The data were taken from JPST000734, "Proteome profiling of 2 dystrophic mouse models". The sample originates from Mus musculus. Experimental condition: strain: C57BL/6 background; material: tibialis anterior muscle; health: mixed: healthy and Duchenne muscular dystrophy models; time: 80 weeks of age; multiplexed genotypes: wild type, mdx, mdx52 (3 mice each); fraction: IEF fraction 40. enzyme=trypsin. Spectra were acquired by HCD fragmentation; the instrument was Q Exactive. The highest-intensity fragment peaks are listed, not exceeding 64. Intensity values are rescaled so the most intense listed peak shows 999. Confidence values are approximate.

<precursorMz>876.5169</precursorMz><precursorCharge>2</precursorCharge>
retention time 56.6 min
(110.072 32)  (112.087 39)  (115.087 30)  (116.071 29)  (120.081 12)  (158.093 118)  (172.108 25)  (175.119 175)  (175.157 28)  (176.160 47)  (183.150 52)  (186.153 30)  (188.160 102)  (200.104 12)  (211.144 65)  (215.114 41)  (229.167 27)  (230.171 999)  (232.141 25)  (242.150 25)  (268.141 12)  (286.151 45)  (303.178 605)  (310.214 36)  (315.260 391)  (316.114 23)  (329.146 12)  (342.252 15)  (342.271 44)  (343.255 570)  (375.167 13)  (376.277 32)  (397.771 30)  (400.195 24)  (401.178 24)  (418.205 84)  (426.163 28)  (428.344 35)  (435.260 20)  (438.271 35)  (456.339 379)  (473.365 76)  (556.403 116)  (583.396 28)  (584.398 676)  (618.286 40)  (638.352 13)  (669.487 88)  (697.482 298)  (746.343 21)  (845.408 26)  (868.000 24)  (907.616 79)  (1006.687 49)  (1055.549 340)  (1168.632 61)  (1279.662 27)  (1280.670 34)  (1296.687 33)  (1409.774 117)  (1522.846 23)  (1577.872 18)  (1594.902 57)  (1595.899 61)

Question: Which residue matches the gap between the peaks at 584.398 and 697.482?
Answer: The separation is 113.084, consistent with leucine or isoleucine (L/I) at residue mass 113.084.

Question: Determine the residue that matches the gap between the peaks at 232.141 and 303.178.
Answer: A residue mass of 71.037, that of alanine (A), matches the observed gap of 71.037.

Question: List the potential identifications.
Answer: [TMT6plex]-ILQLPLVQAEDAGR
Confidence in the match: confident

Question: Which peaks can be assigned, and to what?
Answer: 230.171 is tag ion | 584.398 is b3 | 303.178 is y3 | 343.255 is b1 | 315.260 is a1 | 456.339 is b2 | 1055.549 is y10 | 697.482 is b4 | 175.119 is y1 | 158.093 is y1-NH3 | 1409.774 is y13 | 556.403 is a3 | 669.487 is a4 | 418.205 is y4 | 907.616 is b6 | 211.144 is int. LP | 1168.632 is y11 | 183.150 is int. LP-CO | 1006.687 is b7 | 286.151 is y3-NH3 | 215.114 is y2-NH3 | 618.286 is y6 | 112.087 is imm(R-NH3) | 310.214 is int. PLV | 428.344 is a2 | 438.271 is int. PLVQ | 1280.670 is y12-NH3 13C | 1296.687 is y12 | 1279.662 is y12-NH3 | 845.408 is y8 | 172.108 is int. QA-CO | 242.150 is int. LQ | 232.141 is y2 | 868.000 is parent-NH3++ | 400.195 is y4-H2O | 401.178 is y4-NH3 | 316.114 is int. AED | 746.343 is y7 | 638.352 is int. PLVQAE | 329.146 is int. QAE | 200.104 is int. QA

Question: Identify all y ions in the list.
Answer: y1, y2, y3, y4, y6, y7, y8, y10, y11, y12 and y13.

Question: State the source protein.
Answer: Hemicentin-2 (Hmcn2, A2AJ76), residues 2839 to 2852.

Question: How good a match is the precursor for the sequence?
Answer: Compared with the calculated m/z (876.5145), the error amounts to +2.8 ppm.